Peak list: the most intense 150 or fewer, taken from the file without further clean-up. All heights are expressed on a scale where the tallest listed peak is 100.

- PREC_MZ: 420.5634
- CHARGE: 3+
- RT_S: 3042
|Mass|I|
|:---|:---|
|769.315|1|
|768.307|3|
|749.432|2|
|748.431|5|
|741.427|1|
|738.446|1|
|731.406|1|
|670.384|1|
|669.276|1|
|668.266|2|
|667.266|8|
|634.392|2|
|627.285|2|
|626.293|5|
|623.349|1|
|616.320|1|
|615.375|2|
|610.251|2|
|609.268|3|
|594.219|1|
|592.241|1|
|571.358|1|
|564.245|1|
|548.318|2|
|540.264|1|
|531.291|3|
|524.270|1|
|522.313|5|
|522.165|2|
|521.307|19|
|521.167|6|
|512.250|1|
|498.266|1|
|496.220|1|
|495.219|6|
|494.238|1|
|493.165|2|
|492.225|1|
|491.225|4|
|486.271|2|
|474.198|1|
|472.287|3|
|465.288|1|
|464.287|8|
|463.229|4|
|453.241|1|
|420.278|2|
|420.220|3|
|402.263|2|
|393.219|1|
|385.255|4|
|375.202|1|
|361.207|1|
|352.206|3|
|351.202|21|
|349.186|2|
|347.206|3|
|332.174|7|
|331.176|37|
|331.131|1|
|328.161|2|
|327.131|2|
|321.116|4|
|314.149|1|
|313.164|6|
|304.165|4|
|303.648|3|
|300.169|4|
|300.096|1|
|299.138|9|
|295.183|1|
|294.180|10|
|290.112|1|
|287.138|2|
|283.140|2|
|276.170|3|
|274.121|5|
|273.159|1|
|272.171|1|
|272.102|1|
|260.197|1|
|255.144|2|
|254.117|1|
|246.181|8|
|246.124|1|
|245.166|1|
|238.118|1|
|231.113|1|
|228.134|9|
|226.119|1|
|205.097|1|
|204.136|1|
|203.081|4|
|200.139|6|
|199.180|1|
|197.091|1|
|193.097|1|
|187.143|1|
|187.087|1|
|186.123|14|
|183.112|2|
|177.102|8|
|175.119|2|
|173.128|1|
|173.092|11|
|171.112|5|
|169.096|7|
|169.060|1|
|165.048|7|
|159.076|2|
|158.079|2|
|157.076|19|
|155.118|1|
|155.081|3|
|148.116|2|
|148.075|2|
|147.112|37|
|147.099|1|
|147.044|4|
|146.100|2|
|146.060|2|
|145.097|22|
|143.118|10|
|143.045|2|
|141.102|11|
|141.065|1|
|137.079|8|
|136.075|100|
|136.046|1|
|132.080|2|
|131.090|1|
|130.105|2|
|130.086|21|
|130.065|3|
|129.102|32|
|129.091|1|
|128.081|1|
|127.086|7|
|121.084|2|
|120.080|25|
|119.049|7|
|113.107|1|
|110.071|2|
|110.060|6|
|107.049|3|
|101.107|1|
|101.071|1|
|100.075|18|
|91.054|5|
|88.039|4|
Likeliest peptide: YYK[Carbamidomethyl]NIGLGFK
Estimated probability: 80%
Other contenders: [Carbamidomethyl]-YYKNIGLGFK, 5%
The site of the modification is ambiguous.
Taxon: Homo sapiens
Annotation (top candidate): K immonium 101.107, F immonium 120.080, F immonium M+1 121.084, y(1)-18 129.102, y(1)-17 130.086, y(1)-18 M+1 130.105, y(1)-17 M+1 131.090, Y immonium 136.075, Y immonium M+1 137.079, internal-IG-28 143.118, y(1) 147.112, y(1) M+1 148.116, internal-IG 171.112, internal-GF-28 177.102, internal-NI-28 200.139, internal-GF 205.097, internal-NI 228.134, internal-K[Carbamidomethyl]N-28 272.171, y(2)-18 276.170, y(2) 294.180, y(2) M+1 295.183, a(2) 299.138, internal-K[Carbamidomethyl]N 300.169, b(2) 327.131, internal-YK[Carbamidomethyl] 349.186, y(3) 351.202, y(3) M+1 352.206, internal-GLGF 375.202, internal-YK[Carbamidomethyl]N 463.229, y(4) 464.287, y(4) M+1 465.288, b(3)-18 494.238, b(3)-17 495.219, b(3)-17 M+1 496.220, b(3) 512.250, y(5) 521.307, y(5) M+1 522.313, b(4)-17 609.268, b(4) 626.293, y(6) 634.392, y(7)-17 731.406, y(7) 748.431, y(7) M+1 749.432

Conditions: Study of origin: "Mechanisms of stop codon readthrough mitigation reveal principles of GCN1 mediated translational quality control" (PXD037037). The study's record names Caenorhabditis elegans and Homo sapiens. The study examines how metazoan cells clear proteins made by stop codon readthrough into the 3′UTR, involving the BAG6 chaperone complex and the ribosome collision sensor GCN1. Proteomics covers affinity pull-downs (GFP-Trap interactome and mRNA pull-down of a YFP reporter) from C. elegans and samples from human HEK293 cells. The peptides come from proteins digested with trypsin. The peptide ions were fragmented by HCD; the mass spectrometer was Q Exactive HF.